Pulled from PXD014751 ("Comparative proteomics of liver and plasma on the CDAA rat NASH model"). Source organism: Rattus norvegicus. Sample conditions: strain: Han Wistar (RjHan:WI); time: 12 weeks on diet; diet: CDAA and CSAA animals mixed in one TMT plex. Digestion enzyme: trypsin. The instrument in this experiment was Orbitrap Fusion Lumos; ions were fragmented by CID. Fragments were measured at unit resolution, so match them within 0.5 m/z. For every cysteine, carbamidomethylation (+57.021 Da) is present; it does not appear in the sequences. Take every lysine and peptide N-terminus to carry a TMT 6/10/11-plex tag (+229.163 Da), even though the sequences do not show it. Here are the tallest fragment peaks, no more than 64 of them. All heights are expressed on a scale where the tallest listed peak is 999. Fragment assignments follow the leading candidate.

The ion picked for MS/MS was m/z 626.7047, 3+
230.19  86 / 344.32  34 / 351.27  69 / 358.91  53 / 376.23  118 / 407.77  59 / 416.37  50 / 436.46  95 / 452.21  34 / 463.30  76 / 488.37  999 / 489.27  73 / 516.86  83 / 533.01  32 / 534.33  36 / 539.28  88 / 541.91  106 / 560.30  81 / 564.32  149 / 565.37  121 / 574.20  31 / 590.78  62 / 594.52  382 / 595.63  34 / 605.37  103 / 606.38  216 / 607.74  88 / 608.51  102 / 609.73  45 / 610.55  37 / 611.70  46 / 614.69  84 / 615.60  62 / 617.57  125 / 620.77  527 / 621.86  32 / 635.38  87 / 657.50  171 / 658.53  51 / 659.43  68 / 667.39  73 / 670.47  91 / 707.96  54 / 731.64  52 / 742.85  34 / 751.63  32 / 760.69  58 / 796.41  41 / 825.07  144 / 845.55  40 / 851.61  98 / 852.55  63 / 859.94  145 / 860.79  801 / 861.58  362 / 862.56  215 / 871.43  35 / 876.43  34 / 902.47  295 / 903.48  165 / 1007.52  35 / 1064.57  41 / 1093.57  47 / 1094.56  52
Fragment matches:
376.23,y1
539.28,y2
667.39,y3
796.41,y4
1007.52,y6
1064.57,y7
344.32,b1
351.27,b2²⁺
407.77,b3²⁺
436.46,b4²⁺
541.91,b6²⁺
606.38,b7²⁺
670.47,b8²⁺
620.77,precursor-H2O³⁺
Best hit: NKLGPNEQYK, probable
PTMs: only the fixed ones | Molecular formula: C76[13C]12H143N18[15N]3O23 | Calculated mass: 1877.0979 Da | Share of listed intensity explained: 20% | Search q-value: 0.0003 | Measured neutral mass: 1877.092 Da | Termini: one end was not made by the enzyme | Order not shown by the fragments: P5-N6